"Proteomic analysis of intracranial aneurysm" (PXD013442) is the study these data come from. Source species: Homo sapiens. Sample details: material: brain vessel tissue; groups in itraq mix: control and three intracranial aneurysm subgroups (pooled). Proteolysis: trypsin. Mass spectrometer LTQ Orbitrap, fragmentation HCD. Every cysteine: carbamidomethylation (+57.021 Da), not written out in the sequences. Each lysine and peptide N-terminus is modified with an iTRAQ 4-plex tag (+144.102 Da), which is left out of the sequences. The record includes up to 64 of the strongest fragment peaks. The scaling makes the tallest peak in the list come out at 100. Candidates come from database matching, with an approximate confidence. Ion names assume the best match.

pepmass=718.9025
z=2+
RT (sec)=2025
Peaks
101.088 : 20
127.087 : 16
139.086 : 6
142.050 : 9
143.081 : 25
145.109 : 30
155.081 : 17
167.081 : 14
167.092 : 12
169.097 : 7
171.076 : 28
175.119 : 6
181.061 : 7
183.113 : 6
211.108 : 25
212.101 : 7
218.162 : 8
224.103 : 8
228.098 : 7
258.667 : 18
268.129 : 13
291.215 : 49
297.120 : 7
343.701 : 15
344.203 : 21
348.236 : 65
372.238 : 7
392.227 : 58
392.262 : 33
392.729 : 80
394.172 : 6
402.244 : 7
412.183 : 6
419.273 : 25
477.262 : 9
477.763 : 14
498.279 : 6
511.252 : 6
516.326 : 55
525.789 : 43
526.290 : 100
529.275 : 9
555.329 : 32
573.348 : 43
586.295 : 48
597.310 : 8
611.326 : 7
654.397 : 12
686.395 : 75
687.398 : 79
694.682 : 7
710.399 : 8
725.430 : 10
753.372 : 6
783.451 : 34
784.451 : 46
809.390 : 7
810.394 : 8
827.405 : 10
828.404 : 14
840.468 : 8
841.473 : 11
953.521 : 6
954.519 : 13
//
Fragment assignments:
y_1 +K 291.215
y_2 +T 392.262
y_3 +Y 555.329
y_4 +V 654.397
y_5 +A 725.430
y_9++ 597.310
b_2 +VQ 372.238
p-NH3++ 710.399
whole tag 145.109
Possible identities:
1. VQPNEAVYTK - 0.90
Modifications: only the fixed ones | Precursor mass error: -0.7 ppm | Explained intensity: 13% | Bond coverage: 7 of 9 | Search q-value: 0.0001 | From protein: Glucose-6-phosphate 1-dehydrogenase (G6PD, P11413) | Organism: Homo sapiens | Precursor neutral mass: 1435.790 Da